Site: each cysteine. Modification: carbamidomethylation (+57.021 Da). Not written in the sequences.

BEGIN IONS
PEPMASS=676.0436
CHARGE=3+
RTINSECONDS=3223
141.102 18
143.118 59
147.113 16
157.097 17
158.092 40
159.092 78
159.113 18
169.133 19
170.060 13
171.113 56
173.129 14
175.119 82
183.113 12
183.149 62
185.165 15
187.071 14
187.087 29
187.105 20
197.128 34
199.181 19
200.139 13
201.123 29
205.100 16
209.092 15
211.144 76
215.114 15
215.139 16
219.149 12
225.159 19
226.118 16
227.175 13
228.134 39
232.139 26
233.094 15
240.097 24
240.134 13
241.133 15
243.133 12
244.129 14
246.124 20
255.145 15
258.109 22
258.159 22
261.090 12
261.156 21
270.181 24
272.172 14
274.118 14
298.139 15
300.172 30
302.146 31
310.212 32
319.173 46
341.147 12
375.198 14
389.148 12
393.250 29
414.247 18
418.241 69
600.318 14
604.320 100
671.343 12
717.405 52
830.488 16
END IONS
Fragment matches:
* 175.119 = y1
* 232.139 = y2
* 319.173 = y3
* 418.241 = y4
* 604.320 = y5
* 717.405 = y6
* 830.488 = y7
* 171.113 = b2
* 270.181 = b3
* 158.092 = y1-NH3
* 215.114 = y2-NH3
* 302.146 = y3-NH3
* 143.118 = a2
* 173.129 = internal VT-CO
* 183.113 = internal VT-H2O
* 183.149 = internal PL-CO
* 199.181 = internal LL-CO
* 200.139 = internal VQ-CO
* 201.123 = internal VT
* 205.100 = internal TM-CO
* 211.144 = internal PL
* 226.118 = internal QP
* 227.175 = internal LL
* 228.134 = internal VQ
* 233.094 = internal TM
* 240.097 = internal EQ-H2O
* 244.129 = internal VSG
* 258.109 = internal EQ
* 261.090 = internal ME
* 300.172 = internal LW
* 310.212 = internal PLV
* 389.148 = internal MEQ
* 671.343 = internal PLVTME
* 159.092 = immonium W
Likeliest peptide: GLVQPLVTMEQLLWVSGR, secure, 99%
PTMs: none | Error: +0.4 ppm | Backbone bonds with an ion: 9 of 17 | Source protein: Sialidase-1 (NEU1, Q99519) | Residues: 52-69 | Organism: Homo sapiens | Neutral mass: 2025.109 Da | Stretches of unproven order: G1-L2, Q4-Q11

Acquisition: The material is from Homo sapiens. Peptides were fragmented with HCD.